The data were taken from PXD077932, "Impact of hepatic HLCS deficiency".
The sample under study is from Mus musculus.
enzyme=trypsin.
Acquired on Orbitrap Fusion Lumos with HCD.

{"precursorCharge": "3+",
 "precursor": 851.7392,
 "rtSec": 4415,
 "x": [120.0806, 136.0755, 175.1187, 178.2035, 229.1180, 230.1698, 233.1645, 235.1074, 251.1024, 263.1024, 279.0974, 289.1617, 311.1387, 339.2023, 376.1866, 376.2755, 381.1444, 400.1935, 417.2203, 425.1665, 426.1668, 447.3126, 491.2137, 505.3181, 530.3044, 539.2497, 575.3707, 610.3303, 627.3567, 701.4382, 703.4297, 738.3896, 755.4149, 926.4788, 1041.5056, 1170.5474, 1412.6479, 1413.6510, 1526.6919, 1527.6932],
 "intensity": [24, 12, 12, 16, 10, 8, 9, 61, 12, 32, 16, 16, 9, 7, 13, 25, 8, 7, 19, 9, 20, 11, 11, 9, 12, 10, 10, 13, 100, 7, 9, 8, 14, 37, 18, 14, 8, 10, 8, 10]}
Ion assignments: y5 at 627.36 | a2 at 235.11 | y8 at 926.48 | b2 at 263.10 | imm(F) at 120.08 | internal-DYF at 426.17 | y3 at 417.22 | y9 at 1041.51 | y2 at 289.16 | internal-DY at 279.10 | y10 at 1170.55 | y6 at 755.41 | b3 at 376.19 | y5-17 at 610.33 | y4 at 530.30 | internal-DY-28 at 251.10 | y1 at 175.12 | imm(Y) at 136.08 | b4 at 491.21 | internal-FIDY at 539.25 | y13 iso1 at 1413.65 | internal-ID at 229.12 | y14 iso1 at 1527.69 | internal-YF at 311.14 | y13 at 1412.65 | y6-17 at 738.39 | y14 at 1526.69 | internal-QPL at 339.20 | y3-17 at 400.19
First choice: DFIDYFLINGGQEDGNQPLQNR
Posterior probability: 0.99
Calculated monoisotopic mass: 2552.1932 Da
Precursor error: +1.0 ppm
Cleavages seen: 14 of 21
Observed mass: 2552.196 Da
Order taken from the database: D1-F2, Y5-I8, G10-Q12, G15-N16